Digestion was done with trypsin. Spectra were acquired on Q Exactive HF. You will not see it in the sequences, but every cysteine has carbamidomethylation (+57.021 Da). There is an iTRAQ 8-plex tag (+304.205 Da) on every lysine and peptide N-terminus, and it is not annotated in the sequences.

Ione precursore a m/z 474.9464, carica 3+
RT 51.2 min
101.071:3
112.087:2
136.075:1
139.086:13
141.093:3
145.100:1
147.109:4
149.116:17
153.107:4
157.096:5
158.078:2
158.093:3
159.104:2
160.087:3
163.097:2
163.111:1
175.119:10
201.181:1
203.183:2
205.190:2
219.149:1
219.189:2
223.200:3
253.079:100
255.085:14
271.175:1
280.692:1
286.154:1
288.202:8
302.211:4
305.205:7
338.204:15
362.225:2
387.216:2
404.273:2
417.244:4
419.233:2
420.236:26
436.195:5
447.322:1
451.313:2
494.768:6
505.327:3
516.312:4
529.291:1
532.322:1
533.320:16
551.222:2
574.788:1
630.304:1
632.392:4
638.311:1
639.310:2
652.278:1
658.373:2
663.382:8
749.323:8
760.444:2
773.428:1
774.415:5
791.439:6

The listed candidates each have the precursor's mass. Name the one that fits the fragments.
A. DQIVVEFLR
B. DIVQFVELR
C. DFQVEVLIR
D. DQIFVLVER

B, namely DIVQFVELR. Matched b and y ions per candidate: 5 for A, 10 for B, 3 for C and 3 for D.

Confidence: 99%
Identified fragments: 420.24 (b1+), 533.32 (b2+), 175.12 (y1+), 663.38 (y5+), 288.20 (y2+), 791.44 (y6+), 774.42 (y6-NH3+), 516.31 (y4+), 417.24 (y3+), 632.39 (b3+), 158.09 (y1-NH3+), 505.33 (a2+), 101.07 (immonium Q), 387.22 (y6-H2O++), 112.09 (immonium R-NH3), 760.44 (b4+), 271.18 (y2-NH3+), 773.43 (y6-H2O+)